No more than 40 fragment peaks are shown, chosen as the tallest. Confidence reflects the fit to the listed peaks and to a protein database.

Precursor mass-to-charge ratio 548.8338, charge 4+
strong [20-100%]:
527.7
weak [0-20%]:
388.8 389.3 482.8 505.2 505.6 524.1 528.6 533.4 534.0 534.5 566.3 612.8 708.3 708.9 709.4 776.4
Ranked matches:
- (+304.21)-NK(+304.21)IEPPEPIDK(+304.21), probability 90%
Monoisotopic mass: 2191.3034 Da; Mass error: +1.2 ppm; Explained intensity: 19%; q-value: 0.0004; Protein: Glutamine synthetase (KY5_2186, A0A291Q6Z0); Species: Streptomyces formicae
What each peak is:
- 708.9: b7(2+)
- 388.8: y4(2+)
- 566.3: y2

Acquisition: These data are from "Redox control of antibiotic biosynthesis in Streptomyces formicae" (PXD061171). Source organism: Streptomyces formicae. Experimental condition: material: whole-cell biomass; medium: SFM agar; time: 5 days growth. Protease for the digest: trypsin. For these measurements the instrument was Orbitrap Eclipse and fragmentation was done by CID. Fragment masses are of low resolution, good to about 0.5 m/z.